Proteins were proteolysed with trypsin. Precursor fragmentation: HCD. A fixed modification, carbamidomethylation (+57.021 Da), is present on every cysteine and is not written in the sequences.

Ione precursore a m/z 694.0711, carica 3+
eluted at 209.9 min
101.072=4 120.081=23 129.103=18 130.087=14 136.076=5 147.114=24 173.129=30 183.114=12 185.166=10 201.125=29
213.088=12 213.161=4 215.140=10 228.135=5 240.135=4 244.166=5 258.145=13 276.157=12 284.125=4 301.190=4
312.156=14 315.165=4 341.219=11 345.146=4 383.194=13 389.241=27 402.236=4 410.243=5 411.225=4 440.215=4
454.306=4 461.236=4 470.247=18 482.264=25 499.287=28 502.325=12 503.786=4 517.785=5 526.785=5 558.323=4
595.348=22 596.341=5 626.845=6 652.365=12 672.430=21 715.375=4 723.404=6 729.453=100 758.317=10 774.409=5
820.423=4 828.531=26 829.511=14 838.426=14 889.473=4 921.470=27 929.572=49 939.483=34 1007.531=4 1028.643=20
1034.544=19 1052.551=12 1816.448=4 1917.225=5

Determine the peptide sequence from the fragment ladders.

Precursor m/z 694.0711, charge 3+, neutral mass 2079.191 Da.

y series from the C-terminal end, starting value H2O + H+ (19.018):
y1 147.114: +128.096 = K
y2 276.157: +129.043 = E
y3 389.241: +113.084 = L/I
y4 502.325: +113.084 = L/I
y6 672.430: +170.105 = a gap consistent with A + V, or G + L/I
y7 729.453: +57.023 = G
y8 828.531: +99.078 = V
y9 929.572: +101.041 = T
y10 1028.643: +99.071 = V
Taking the last y ion from MH+ leaves 1051.56 = a gap that this step does not resolve

The b ions, taken from the N-terminus, build up from a proton (1.007):
b 284.125: +283.118 = a gap consistent with P + W
b 383.194: +99.069 = V
b 482.264: +99.070 = V
b 595.348: +113.084 = L/I
b 652.365: +57.017 = G
b 723.404: +71.039 = A
b 838.426: +115.022 = D
b 939.483: +101.057 = T
b 1052.551: +113.068 = L/I

The steps fix (283.118 Da)VVLGADTLVTVG(170.105 Da)LLEK, where a mass stands for residues that they leave open. L stands for leucine or isoleucine, which have the same mass.

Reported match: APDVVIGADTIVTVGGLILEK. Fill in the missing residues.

283.118: APD, 283.117 by calculation
170.105: GL, 170.106 by calculation
The whole peptide comes to 2079.183 Da, against 2079.191 measured.

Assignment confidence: 95%
Fragment assignments:
  729.453 y7+
  929.572 y9+
  939.483 b10+
  173.129 int(VT-CO)
  201.125 int(VT)
  389.241 y3+
  921.470 b10-H2O+
  828.531 y8+
  482.264 b5+
  147.114 y1+
  595.348 b6+
  672.430 y6+
  1028.643 y10+
  1034.544 b11-H2O+
  129.103 y1-H2O+
  130.087 y1-NH3+
  838.426 b9+
  312.156 int(PDV)
  383.194 b4+
  258.145 y2-H2O+
  276.157 y2+
  1052.551 b11+
  183.114 int(VT-H2O)
  502.325 y4+
  652.365 b7+
  213.088 int(PD)
  341.219 int(VIGA)
  215.140 int(TI)
  185.166 int(VI-CO)
  723.404 b8+
  228.135 int(GGL)
  315.165 int(TVGG)
  284.125 b3+
  213.161 int(VI)
  411.225 int(PDVV)
  820.423 b9-H2O+